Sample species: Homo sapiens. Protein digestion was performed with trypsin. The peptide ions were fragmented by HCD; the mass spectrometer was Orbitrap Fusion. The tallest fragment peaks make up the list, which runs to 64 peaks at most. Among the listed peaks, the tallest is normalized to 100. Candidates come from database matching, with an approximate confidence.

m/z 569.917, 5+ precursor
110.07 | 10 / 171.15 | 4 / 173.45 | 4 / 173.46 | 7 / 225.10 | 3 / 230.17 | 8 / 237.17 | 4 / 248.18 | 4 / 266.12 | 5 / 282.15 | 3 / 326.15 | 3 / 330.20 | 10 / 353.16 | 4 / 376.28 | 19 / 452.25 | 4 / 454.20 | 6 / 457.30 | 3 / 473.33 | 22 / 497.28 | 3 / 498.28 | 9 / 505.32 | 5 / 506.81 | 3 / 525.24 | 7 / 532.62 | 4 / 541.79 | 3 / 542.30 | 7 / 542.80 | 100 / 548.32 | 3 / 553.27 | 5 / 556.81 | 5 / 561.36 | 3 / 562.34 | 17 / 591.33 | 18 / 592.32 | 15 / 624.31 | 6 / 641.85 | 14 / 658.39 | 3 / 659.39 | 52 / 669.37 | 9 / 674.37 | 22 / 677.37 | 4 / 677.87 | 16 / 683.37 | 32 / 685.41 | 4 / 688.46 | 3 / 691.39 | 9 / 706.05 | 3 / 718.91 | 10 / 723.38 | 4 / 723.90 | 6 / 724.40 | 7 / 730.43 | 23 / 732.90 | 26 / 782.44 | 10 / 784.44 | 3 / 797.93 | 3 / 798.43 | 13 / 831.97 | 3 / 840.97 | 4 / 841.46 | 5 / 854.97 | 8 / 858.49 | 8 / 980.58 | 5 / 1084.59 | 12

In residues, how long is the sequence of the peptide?
Its length is 22 residues.

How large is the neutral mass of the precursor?
It is 2844.549 Da, since (m/z − 1.00728) × 5 gives that value.

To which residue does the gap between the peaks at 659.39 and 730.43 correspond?
Gap of 71.04 observed, consistent with residue mass 71.04 for alanine (A).

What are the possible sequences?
{"(+229.16)-NILDRQDPPSVVVTSHQAPGEK(+229.16)": "almost certain"}

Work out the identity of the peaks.
imm(H) 110.07; internal SH 225.10; intact tag 230.17; internal HQ 266.12; internal PPS 282.15; internal TSH 326.15; y4++ 330.20; internal SHQ 353.16; y1 376.28; internal TSHQ 454.20; b2 457.30; y7++ 498.28; y2 505.32; y8++ 541.79; b7++ 542.80; y3 562.34; b8++ 591.33; y9++ 592.32; y10++ 641.85; y4 659.39; b10-H2O++ 674.37; b10++ 683.37; b4 685.41; y11++ 691.39; b17+++ 706.05; b11-H2O++ 723.90; b11-H2O++ isotope 724.40; y5 730.43; b11++ 732.90; b12++ 782.44; y13++ 784.44; b13++ 831.97; y6-NH3 841.46; y6 858.49; b7 1084.59

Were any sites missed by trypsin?
1 missed: after R5.

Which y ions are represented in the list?
y1, y2, y3, y4, y5, y6, y7, y8, y9, y10, y11 and y13.

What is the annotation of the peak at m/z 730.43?
m/z 730.43 corresponds to y5, i.e. the last 5 residues (APGEK), charge 1+.